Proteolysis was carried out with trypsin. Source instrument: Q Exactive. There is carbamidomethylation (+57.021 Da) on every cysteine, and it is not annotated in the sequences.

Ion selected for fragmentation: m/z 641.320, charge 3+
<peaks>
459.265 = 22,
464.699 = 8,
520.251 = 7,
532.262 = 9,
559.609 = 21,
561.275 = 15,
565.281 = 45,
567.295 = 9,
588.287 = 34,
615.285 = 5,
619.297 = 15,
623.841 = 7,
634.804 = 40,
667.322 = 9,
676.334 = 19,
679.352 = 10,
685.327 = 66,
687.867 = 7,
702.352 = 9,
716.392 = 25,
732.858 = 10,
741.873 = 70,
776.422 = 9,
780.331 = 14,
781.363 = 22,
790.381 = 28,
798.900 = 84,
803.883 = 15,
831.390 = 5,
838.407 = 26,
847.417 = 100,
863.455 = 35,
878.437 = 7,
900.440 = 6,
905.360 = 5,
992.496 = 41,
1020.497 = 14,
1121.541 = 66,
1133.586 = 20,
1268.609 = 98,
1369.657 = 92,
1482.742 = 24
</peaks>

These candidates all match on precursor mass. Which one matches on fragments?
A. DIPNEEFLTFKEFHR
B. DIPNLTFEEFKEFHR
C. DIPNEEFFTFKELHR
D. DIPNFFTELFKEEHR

Answer: B
Per candidate, the matched b and y ions number 7 for A, 14 for B, 4 for C and 4 for D.

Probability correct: 0.99
Annotated peaks: y4 588.287, y5 716.392, y6 863.455, y7 992.496, y8 1121.541, y8²⁺ 561.275, y9 1268.609, y9²⁺ 634.804, y10 1369.657, y10²⁺ 685.327, y11 1482.742, y11²⁺ 741.873, y12²⁺ 798.900, y13²⁺ 847.417, y13³⁺ 565.281, y10-H2O²⁺ 676.334, y11-H2O²⁺ 732.858, y12-NH3²⁺ 790.381, y13-H2O²⁺ 838.407, int. PNLTFE 702.352
Likely co-fragmented peptide: AHPDVFNM[+15.9949]M[+15.9949]LQILEDGRLTDSK [z=4] - b5 520.251, b6 667.322, b7 781.363, y9 1020.497, y10 1133.586